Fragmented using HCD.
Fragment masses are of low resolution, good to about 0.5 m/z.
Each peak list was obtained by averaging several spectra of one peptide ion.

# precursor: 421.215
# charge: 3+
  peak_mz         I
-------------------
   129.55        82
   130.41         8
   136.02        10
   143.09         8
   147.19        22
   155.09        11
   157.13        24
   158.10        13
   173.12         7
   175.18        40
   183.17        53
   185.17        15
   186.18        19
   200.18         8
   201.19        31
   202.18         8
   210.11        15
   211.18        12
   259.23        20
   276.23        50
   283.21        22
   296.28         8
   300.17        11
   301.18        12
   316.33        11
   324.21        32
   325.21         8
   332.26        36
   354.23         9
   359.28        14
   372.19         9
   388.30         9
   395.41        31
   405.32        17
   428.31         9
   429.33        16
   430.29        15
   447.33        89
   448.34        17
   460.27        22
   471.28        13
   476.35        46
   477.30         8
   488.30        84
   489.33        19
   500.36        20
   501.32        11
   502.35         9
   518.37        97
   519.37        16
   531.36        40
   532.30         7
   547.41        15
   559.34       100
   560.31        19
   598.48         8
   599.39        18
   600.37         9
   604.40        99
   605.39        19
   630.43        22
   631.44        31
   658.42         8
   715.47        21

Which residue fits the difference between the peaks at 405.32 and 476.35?
It works out to 71.03, which fits alanine (A) (residue mass 71.04).

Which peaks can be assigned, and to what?
y1-H2O: 157.13
y1: 175.18
a2: 200.18
y2-NH3: 259.23
y2: 276.23
b3: 359.28
y3: 405.32
b9 2+: 429.33
a4: 460.27
b4-NH3: 471.28
y4: 476.35
y4 M+1: 477.30
b4: 488.30
b4 M+1: 489.33
y5: 547.41
b5: 559.34
b5 M+1: 560.31
y6: 604.40
y6 M+1: 605.39
b6: 658.42
b7: 715.47

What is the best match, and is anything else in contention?
1. RAMEAVGAAETR - 0.99

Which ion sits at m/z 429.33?
m/z 429.33 is labelled b9 2+, which refers to the first 9 residues (RAMEAVGAA), charge 2+.